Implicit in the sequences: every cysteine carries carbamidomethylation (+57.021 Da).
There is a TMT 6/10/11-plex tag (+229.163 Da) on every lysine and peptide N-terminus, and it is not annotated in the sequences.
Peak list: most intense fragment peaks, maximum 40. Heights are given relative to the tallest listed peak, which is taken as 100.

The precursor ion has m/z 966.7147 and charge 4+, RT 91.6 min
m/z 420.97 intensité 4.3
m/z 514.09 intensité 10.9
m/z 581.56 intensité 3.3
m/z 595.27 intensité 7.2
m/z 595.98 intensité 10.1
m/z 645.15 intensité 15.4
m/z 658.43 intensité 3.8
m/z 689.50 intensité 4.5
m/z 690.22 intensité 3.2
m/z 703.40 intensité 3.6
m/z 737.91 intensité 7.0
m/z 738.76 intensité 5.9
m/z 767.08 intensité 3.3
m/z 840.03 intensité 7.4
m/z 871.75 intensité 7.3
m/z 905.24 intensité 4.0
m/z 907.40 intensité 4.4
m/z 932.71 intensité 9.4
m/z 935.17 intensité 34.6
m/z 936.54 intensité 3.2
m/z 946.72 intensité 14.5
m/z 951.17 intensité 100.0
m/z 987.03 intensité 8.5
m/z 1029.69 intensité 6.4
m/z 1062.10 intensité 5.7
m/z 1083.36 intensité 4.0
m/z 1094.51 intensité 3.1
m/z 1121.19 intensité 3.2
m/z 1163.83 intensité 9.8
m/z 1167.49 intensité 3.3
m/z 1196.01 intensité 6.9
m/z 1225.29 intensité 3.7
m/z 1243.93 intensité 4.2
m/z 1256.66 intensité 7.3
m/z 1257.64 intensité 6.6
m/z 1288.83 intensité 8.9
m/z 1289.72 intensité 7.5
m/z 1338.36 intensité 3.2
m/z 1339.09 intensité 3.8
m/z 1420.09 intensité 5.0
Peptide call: RAFVHWYVGEGM(ox)EEGEFSEAREDM(ox)AALEK
ID confidence: 90%
Modified residues: oxidation on M12 and oxidation on M24; Molecular formula: C164[13C]8H257N41[15N]2O54S2; Monoisotopic mass: 3862.8337 Da; Explained intensity: 29%; Bond coverage: 11 of 28; Precursor neutral mass: 3862.830 Da
Labelled peaks:
b5^2+: 420.97
b6^2+: 514.09
b7^2+: 595.27
b8^2+: 645.15
y4: 689.50
b4: 703.40
b10^2+: 737.91
b12^2+: 840.03
y6: 907.40
y23^3+: 946.72
b16^2+: 1062.10
b28^3+: 1163.83
b8 or y21^2+: 1288.83
y22^2+: 1338.36

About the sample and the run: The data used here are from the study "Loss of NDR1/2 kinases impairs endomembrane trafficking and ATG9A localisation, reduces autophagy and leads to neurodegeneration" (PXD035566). organism=Mus musculus. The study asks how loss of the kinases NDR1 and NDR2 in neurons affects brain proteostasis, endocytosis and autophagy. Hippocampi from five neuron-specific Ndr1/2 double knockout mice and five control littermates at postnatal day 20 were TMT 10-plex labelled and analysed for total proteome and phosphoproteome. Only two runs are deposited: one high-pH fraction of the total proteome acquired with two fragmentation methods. Sample details: strain: C57BL/6J background; material: hippocampus; time: postnatal day 20; extract: total proteome (phospho-enrichment flow-through), high-pH reversed-phase fraction; tmt mix: 5 control and 5 Ndr1/2 double knockout hippocampi; fraction: high-pH fraction 4. Protease used: trypsin. Instrument used: Orbitrap Eclipse. Fragmentation used: CID. The fragment scans are low resolution (about ±0.5 m/z).